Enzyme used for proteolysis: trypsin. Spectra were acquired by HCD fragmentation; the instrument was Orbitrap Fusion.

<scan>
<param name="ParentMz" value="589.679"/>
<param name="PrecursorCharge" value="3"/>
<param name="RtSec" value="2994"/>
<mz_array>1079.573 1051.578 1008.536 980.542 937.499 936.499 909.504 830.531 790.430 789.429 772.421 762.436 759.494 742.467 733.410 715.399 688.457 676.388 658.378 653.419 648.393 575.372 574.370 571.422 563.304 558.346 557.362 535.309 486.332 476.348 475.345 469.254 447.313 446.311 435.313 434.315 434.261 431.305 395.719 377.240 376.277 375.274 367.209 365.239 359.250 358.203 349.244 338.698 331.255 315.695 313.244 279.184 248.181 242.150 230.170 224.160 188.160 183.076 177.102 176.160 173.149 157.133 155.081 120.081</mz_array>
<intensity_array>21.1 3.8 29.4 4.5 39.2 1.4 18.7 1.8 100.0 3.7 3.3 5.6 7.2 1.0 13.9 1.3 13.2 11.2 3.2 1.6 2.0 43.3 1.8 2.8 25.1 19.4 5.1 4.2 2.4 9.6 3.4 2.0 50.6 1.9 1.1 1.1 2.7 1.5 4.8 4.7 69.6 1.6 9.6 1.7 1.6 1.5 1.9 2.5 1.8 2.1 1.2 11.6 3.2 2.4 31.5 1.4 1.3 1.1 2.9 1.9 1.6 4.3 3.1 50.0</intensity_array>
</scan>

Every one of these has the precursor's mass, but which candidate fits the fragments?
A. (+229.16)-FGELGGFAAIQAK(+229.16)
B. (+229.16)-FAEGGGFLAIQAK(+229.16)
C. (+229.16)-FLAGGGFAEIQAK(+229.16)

Answer: A
Matching b and y ions: 16 for A, 9 for B and 7 for C.

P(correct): 0.99
Fragment ions:
y1: 376.277
y2: 447.313
y2 2+: 224.160
y3: 575.372
y4: 688.457
y5: 759.494
y6: 830.531
b1: 377.240
b2: 434.261
b3: 563.304
b4: 676.388
b5: 733.410
b6: 790.430
b7: 937.499
b8: 1008.536
b9: 1079.573
y1-NH3: 359.250
y3-H2O: 557.362
y3-NH3: 558.346
y5-NH3: 742.467
b4-H2O: 658.378
b5-H2O: 715.399
b6-H2O: 772.421
a1: 349.244
a3: 535.309
a4: 648.393
a6: 762.436
a7: 909.504
a8: 980.542
a9: 1051.578
internal IQ: 242.150
Imm-F: 120.081
cleaved tag: 230.170